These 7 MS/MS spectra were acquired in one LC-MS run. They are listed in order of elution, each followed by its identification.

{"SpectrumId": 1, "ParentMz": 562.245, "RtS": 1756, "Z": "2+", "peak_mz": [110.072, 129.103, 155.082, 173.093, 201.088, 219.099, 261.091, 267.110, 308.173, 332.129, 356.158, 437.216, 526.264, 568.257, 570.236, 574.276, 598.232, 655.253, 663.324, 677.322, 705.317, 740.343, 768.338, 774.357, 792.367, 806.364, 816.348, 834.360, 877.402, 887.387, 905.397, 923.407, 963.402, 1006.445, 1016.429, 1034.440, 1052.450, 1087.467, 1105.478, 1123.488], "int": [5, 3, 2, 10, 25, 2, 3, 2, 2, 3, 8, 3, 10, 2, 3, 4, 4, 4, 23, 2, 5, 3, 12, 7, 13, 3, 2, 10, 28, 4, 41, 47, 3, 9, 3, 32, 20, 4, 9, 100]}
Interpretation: AEMEHGLHEA
Estimated confidence: almost certain, 99%
Runners-up: -
Modifications: none
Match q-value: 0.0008
Marked peaks: y2 at 219.099; y3 at 356.158; y5 at 526.264; y6 at 663.324; y7 at 792.367; y8 at 923.407; y9 at 1052.450; b2 at 201.088; b3 at 332.129; b5 at 598.232; b6 at 655.253; b7 at 768.338; b8 at 905.397; b9 at 1034.440; y7-18 at 774.357; b8-18 at 887.387; b9-18 at 1016.429; a2 at 173.093; a5 at 570.236; a7 at 740.343; a8 at 877.402; a9 at 1006.445; p at 1123.488; internal-EM at 261.091; internal-EH at 267.110; internal-HGL at 308.173; internal-EHGL at 437.216; Imm-H at 110.072

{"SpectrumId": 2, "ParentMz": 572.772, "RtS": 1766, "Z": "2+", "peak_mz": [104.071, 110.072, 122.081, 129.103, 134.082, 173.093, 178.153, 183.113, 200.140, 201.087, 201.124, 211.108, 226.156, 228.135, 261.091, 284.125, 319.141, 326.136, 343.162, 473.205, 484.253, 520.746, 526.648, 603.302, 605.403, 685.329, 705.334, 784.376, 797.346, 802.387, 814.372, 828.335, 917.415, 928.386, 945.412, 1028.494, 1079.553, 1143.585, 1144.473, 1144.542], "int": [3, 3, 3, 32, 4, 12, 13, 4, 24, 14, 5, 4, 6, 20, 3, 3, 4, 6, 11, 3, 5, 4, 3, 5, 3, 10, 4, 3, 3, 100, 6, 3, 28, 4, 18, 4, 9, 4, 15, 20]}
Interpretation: NLDPGNSKHY
Estimated confidence: highly likely, 90%
Runners-up: -
Modifications: none
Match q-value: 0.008
Marked peaks: y2 at 319.141; y6 at 705.334; y7 at 802.387; y8 at 917.415; b2 at 228.135; b3 at 343.162; y7-18 at 784.376; b2-17 at 211.108; b3-17 at 326.136; a2 at 200.140; p at 1144.542; internal-PGNSK at 484.253; Imm-H at 110.072

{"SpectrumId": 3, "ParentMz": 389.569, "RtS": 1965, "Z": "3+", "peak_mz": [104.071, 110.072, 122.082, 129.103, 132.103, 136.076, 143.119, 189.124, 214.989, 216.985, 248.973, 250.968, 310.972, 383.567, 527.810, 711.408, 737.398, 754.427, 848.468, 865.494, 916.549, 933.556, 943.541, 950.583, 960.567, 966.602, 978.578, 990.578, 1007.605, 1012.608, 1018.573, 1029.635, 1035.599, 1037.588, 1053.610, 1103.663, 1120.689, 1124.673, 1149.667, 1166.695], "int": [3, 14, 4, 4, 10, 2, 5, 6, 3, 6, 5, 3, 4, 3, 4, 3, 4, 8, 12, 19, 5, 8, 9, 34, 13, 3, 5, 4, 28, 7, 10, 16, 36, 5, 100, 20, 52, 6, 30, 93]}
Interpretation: HWRRTKLGL
Estimated confidence: almost certain, 99%
Runners-up: -
Modifications: none
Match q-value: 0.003
Marked peaks: y1 at 132.103; y2 at 189.124; y8 at 1029.635; b5 at 737.398; b6 at 865.494; b7 at 978.578; b8 at 1035.599; y8-17 at 1012.608; b6-17 at 848.468; b7-18 at 960.567; b8-17 at 1018.573; a7 at 950.583; a8 at 1007.605; p-18^3 at 383.567; p at 1166.695; Imm-H at 110.072

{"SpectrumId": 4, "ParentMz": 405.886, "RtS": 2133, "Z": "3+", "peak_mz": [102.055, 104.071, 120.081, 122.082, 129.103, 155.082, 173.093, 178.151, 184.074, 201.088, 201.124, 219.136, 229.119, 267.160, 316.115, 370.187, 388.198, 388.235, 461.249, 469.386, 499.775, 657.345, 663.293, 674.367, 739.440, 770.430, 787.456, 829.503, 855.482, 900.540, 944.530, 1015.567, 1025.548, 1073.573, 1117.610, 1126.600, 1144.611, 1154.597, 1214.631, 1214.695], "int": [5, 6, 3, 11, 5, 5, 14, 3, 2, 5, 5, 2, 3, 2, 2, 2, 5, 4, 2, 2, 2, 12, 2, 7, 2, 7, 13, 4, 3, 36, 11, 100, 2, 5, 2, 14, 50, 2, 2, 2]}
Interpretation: AEDLLGRGSRAA
Estimated confidence: almost certain, 99%
Runners-up: -
Modifications: none
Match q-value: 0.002
Marked peaks: y5 at 461.249; y7 at 674.367; y8 at 787.456; y9 at 900.540; y10 at 1015.567; y11 at 1144.611; b2 at 201.088; b3 at 316.115; b11 at 1126.600; y7-17 at 657.345; y8-17 at 770.430; y10-17^2 at 499.775; a2 at 173.093; internal-DL-28 at 201.124; internal-DL at 229.119; Imm-E at 102.055

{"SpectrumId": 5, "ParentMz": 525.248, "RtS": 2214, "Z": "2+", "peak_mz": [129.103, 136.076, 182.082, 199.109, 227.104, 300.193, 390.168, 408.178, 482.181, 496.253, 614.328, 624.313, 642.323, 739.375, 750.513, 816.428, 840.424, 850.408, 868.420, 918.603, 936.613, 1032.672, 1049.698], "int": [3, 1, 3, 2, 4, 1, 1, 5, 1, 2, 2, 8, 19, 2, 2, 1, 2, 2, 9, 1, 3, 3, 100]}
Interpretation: EERVQPEY
Estimated confidence: highly likely, 90%
Runners-up: -
Modifications: none
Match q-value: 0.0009
Marked peaks: y1 at 182.082; y3 at 408.178; b5 at 642.323; b6 at 739.375; b7 at 868.420; y3-18 at 390.168; b4-18 at 496.253; b5-18 at 624.313; b7-18 at 850.408; a5 at 614.328; a7 at 840.424; Imm-Y at 136.076

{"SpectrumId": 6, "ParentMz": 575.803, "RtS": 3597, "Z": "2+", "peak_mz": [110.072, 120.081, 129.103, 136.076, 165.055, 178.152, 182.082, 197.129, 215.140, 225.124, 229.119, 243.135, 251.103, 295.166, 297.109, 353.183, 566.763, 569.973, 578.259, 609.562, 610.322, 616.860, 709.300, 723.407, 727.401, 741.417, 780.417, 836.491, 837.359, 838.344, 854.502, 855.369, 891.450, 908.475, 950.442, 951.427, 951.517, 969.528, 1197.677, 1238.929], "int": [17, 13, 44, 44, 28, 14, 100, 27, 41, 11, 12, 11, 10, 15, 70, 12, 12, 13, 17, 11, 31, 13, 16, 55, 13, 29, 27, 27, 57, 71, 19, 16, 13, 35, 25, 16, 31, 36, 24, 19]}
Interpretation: EIQKELLDY
Estimated confidence: almost certain, 99%
Runners-up: -
Modifications: none
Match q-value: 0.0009
Marked peaks: y1 at 182.082; y2 at 297.109; y6 at 780.417; y7 at 908.475; b2 at 243.135; b6 at 741.417; b7 at 854.502; b8 at 969.528; y7-17 at 891.450; b2-18 at 225.124; b3-18 at 353.183; b5-18 at 610.322; b6-18 at 723.407; b7-18 at 836.491; b8-18 at 951.517; a2 at 215.140; internal-LD at 229.119; Imm-Y at 136.076

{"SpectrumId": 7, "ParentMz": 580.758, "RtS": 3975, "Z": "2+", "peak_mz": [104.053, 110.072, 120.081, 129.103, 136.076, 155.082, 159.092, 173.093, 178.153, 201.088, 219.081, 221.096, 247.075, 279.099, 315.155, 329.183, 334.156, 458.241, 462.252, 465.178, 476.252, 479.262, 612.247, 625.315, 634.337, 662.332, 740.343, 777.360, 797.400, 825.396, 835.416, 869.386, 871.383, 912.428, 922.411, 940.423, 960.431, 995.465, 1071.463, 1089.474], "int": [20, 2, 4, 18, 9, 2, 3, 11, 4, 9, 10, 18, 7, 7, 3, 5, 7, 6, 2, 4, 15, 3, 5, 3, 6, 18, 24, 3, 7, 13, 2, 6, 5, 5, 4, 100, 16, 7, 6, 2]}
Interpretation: AEKFWYDMA
Estimated confidence: almost certain, 99%
Runners-up: -
Modifications: none
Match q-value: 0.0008
Marked peaks: y2 at 221.096; y7 at 960.431; y8 at 1089.474; b2 at 201.088; b3 at 329.183; b4 at 476.252; b5 at 662.332; b6 at 825.396; b7 at 940.423; b8 at 1071.463; b4-18 at 458.241; b7-18 at 922.411; a2 at 173.093; a5 at 634.337; a6 at 797.400; a7 at 912.428; internal-DM-28 at 219.081; internal-DM at 247.075; internal-YD at 279.099; internal-FW at 334.156; internal-KFW at 462.252; internal-WYD at 465.178; internal-FWYD at 612.247; internal-KFWY at 625.315; Imm-M at 104.053; Imm-F at 120.081; Imm-Y at 136.076; Imm-W at 159.092

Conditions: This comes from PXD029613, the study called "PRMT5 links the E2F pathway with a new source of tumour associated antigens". Organism: Homo sapiens. Sample conditions: strain: HCT116; material: colon cancer cells. Keep in mind that nobody digested this sample with a protease before measuring it. Data acquired on Orbitrap Fusion Lumos.